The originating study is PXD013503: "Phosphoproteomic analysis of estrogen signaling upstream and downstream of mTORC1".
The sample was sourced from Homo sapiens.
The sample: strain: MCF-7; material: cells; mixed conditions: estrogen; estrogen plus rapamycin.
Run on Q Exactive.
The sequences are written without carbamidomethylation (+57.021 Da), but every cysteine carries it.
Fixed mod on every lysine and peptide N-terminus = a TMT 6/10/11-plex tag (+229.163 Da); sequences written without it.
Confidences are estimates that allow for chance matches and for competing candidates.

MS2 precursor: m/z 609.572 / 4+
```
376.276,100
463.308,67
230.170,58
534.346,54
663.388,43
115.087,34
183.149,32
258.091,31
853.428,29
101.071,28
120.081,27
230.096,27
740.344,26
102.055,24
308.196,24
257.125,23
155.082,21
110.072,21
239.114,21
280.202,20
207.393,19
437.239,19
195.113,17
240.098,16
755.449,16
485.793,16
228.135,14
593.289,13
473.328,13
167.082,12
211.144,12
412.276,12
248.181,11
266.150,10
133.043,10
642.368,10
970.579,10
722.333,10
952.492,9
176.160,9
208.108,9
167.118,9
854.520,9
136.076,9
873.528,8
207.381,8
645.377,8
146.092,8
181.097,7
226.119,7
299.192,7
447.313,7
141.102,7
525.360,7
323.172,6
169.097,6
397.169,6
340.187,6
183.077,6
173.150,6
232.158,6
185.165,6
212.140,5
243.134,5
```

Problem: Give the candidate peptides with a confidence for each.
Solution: S[+79.9663]LTELVQQPCPPIEASK
Confidence: 98%
Runners-up: none

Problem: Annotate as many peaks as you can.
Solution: 376.28 = y(1) | 463.31 = y(2) | 230.17 = intact tag | 534.35 = y(3) | 663.39 = y(4) | 853.43 = b(5) | 101.07 = imm Q | 740.34 = b(4) | 102.06 = imm E | 308.20 = internal PPI | 437.24 = internal PPIE | 755.45 = b(5)-H3PO4 | 485.79 = y(7)²⁺ | 593.29 = b(3)-H2O | 412.28 = b(2)-H3PO4 | 133.04 = imm C(cam) | 642.37 = b(4)-H3PO4 | 970.58 = y(7) | 722.33 = b(4)-H2O | 952.49 = b(6) | 854.52 = b(6)-H3PO4 | 873.53 = y(6) | 645.38 = y(4)-H2O | 397.17 = b(1) | 340.19 = internal PIE | 232.16 = y(2)²⁺

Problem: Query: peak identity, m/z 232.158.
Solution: It is y(2)²⁺ at m/z 232.158: the last 2 residues (SK), charge 2+.